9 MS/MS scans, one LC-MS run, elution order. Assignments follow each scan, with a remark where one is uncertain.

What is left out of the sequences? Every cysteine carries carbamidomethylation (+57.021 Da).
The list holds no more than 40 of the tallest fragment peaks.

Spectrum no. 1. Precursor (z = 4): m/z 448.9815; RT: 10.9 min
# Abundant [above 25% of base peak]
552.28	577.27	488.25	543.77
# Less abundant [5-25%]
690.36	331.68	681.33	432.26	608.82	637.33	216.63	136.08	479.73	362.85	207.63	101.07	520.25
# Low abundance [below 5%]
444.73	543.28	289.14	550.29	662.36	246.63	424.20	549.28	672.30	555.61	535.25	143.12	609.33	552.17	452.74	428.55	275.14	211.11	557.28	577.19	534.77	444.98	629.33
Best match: YREAGIQARSGGDERK
Probability correct: 0.90
PTMs: none; Source protein: Coiled-coil and C2 domain-containing protein 1B (CC2D1B, Q5T0F9); Residues the ladder does not order: Y1-A4, R9-D13, E14-K16
Explained peaks:
552.28  y10²⁺
577.27  b5
488.25  y9²⁺
543.77  y10-NH3²⁺
690.36  b6
681.33  b13²⁺
432.26  y3
608.82  y11²⁺
637.33  y12²⁺
216.63  y3²⁺
136.08  immonium Y
207.63  y3-H2O²⁺
101.07  immonium Q
520.25  b4
444.73  prec-NH3⁴⁺
543.28  y10-H2O²⁺
289.14  b5²⁺
662.36  a6
549.28  a5
452.74  y8²⁺
444.98  prec-NH3⁴⁺ M+1

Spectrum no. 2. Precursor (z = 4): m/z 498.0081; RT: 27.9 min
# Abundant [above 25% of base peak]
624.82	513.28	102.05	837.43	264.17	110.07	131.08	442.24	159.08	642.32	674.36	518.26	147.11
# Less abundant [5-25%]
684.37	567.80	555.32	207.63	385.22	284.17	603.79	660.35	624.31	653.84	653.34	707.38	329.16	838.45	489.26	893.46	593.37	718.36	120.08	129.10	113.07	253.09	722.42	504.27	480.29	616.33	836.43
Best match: GDRILEVN(deam)HVNVEGATHK
Probability correct: 0.95
PTMs: deamidation on N8; Source protein: Sorting nexin-27 (SNX27, Q96L92); Residues the ladder does not order: G1-R3, N8-H9, G14-A15
Explained peaks:
624.82  b11²⁺
513.28  y5
102.05  immonium E
110.07  immonium H
442.24  b4
642.32  y6
674.36  b12²⁺
518.26  b9²⁺
147.11  y1
684.37  b6
567.80  b10²⁺
555.32  b5
385.22  y3
284.17  y2
603.79  y11²⁺
624.31  y6-H2O
653.84  y12²⁺ M+1
653.34  y12²⁺
329.16  b3
129.10  y1-H2O
253.09  int. N(deam)H

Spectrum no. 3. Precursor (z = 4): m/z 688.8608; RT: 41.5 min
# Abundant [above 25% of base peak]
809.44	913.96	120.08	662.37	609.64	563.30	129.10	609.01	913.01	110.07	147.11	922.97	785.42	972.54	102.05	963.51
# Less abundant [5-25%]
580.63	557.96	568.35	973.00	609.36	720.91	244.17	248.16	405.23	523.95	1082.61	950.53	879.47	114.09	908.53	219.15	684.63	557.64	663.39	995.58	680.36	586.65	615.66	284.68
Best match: (ac)-VTGPRLVSNHSLHETSSVFVDSLTK
Probability correct: 0.90
PTMs: acetylation on the N-terminus; Source protein: Filamin-A (FLNA, P21333); Residues the ladder does not order: V1-H13, D21-L23
Explained peaks:
809.44  y7
913.96  b17-H2O²⁺
120.08  immonium F
662.37  y6
563.30  y5
129.10  y1-H2O
110.07  immonium H
147.11  y1
922.97  b17²⁺
785.42  b14²⁺
102.05  immonium E
963.51  b18-H2O²⁺
720.91  b13²⁺
248.16  y2
405.23  y7²⁺
523.95  b14³⁺
879.47  b16²⁺
114.09  a1
908.53  y8
557.64  b15³⁺
586.65  b16³⁺
615.66  b17³⁺

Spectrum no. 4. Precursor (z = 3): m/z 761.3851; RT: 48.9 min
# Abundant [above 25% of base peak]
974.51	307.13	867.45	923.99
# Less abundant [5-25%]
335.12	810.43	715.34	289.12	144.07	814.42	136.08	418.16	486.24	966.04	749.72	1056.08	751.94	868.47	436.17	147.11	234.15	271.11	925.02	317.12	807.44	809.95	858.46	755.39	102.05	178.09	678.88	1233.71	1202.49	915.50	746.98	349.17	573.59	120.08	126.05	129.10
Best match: (ac)-EYTLDVYRLSSVVTQHDSK
Probability correct: 0.99
PTMs: acetylation on the N-terminus; Source protein: Tyrosine--tRNA ligase, cytoplasmic (YARS1, P54577); Residues the ladder does not order: E1-Y2, D5-V12, T14-Q15
Explained peaks:
974.51  y17²⁺
307.13  a2
867.45  y15²⁺
923.99  y16²⁺
335.12  b2
715.34  y6
144.07  a1
814.42  y7
136.08  immonium Y
418.16  b3-H2O
486.24  y4
436.17  b3
147.11  y1
234.15  y2
317.12  b2-H2O
755.39  prec-H2O³⁺
102.05  immonium E
349.17  y3
129.10  y1-H2O

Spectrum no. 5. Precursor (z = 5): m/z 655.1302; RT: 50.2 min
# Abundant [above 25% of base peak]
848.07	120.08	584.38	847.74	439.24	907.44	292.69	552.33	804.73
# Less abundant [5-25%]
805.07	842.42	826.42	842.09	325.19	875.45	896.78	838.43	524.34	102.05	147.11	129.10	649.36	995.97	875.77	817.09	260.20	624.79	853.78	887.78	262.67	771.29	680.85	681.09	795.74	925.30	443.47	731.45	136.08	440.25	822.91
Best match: ARPNIPVYRDWEM(ox)VGRYYEEFPINLK
Probability correct: 0.90
PTMs: oxidation on M13; Source protein: N-acetylgalactosamine-6-sulfatase (GALNS, P34059); Residues the ladder does not order: A1-N4, V7-M13, V14-E19, P22-N24
Explained peaks:
848.07  b20³⁺ M+1
120.08  immonium F
584.38  y5
847.74  b20³⁺
439.24  b4
907.44  y21³⁺
292.69  y5²⁺
552.33  b5
804.73  b19³⁺
325.19  b6²⁺
102.05  immonium E
147.11  y1
129.10  y1-H2O
260.20  y2
731.45  y6
136.08  immonium Y
822.91  b13²⁺

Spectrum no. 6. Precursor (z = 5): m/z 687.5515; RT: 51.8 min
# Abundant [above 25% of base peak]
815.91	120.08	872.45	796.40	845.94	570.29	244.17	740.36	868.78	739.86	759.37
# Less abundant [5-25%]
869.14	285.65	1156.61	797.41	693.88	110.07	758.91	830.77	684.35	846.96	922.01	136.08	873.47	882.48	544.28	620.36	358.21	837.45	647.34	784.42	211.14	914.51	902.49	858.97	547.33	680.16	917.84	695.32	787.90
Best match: IPLHTVRQFFM(ox)EDIVLANHPDIFNPDNPK
Probability correct: 0.90
PTMs: oxidation on M11; Source protein: Double-strand break repair protein MRE11 (MRE11, P49959); Residues the ladder does not order: I1-P2, L3-F10, E12-D13, A17-D21, I22-N24, P25-D26, P28-K29
Explained peaks:
815.91  b13²⁺
120.08  immonium F
872.45  b14²⁺
796.40  y14²⁺
845.94  y15²⁺
570.29  y5
244.17  y2
740.36  y13²⁺ M+1
739.86  y13²⁺
285.65  y5²⁺
693.88  b11²⁺
110.07  immonium H
830.77  b21³⁺
544.28  b13³⁺
620.36  b10²⁺
358.21  y3
211.14  b2
902.49  y16²⁺
695.32  y12-H2O²⁺

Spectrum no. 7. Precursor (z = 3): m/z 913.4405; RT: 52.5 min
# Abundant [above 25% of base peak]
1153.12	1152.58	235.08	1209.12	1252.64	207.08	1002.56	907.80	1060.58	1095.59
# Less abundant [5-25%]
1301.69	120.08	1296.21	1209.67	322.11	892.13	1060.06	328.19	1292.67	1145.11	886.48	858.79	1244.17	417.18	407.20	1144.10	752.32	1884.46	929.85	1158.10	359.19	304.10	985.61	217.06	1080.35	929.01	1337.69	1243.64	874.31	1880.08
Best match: M(ox)SSINADFAFNLYRRFTVETPDK
Probability correct: 0.60
Other contenders: anything else, 0.40
Explained peaks:
1152.58  y19²⁺
235.08  b2
1209.12  y20²⁺
1252.64  y21²⁺
207.08  a2
120.08  immonium F
322.11  b3
417.18  b4-H2O
359.19  y3
304.10  b3-H2O
217.06  b2-H2O

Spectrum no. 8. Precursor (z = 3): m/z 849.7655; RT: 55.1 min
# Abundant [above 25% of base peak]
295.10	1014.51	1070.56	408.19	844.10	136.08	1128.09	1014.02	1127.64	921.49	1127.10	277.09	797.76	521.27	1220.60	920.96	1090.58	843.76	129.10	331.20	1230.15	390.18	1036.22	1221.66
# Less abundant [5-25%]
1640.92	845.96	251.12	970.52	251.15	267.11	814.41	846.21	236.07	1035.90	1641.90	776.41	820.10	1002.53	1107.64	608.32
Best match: (ac)-DHLLSVSLSGYINYLDRNNPSK
Probability correct: 0.90
PTMs: acetylation on the N-terminus; Source protein: WD repeat-containing protein 1 (WDR1, O75083); Residues the ladder does not order: D1-H2, S5-V6, S7-I12, N13-N19, P20-K22
Explained peaks:
295.10  b2
1014.51  y18²⁺ M+1
1070.56  y19²⁺
408.19  b3
844.10  prec-H2O³⁺ M+1
136.08  immonium Y
1014.02  y18²⁺
1127.10  y20²⁺
277.09  b2-H2O
521.27  b4
1220.60  y10
920.96  y16²⁺
843.76  prec-H2O³⁺
129.10  y1-H2O
331.20  y3
390.18  b3-H2O
251.15  int. HL
267.11  a2

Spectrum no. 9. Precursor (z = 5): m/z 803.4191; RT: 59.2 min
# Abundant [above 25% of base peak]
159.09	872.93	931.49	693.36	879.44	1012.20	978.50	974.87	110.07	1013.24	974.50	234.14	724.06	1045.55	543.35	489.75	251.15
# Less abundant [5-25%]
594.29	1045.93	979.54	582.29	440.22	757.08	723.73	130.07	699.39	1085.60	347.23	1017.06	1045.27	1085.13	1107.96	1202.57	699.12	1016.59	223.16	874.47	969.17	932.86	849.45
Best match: HLEVDVWVIEPQGLRFLHVPDTFEGHFDGVPVISK with an M+1 precursor
Probability correct: 0.70
Other contenders: HLEVDVWVIEPQ(deam)GLRFLHVPDTFEGHFDGVPVISK, 0.20
A deamidated peptide is hard to tell from a heavier isotope of the unmodified one.
Source protein: Inter-alpha-trypsin inhibitor heavy chain H2 (ITIH2, P19823)
Explained peaks (best match):
159.09  immonium W
872.93  y16²⁺
931.49  y25³⁺
693.36  b6
879.44  b7
1012.20  y27³⁺
978.50  b8
110.07  immonium H
974.50  y26³⁺
234.14  y2
724.06  b18³⁺ M+1
543.35  y5
489.75  b8²⁺
251.15  b2
594.29  b5
582.29  y16³⁺
440.22  b7²⁺
723.73  b18³⁺
347.23  y3
223.16  a2

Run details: The specimen is from Homo sapiens. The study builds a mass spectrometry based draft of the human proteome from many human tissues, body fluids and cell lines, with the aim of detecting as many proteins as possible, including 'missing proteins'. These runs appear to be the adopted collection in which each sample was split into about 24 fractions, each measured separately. The proteins underwent trypsin digestion. Method used for fragmentation: HCD.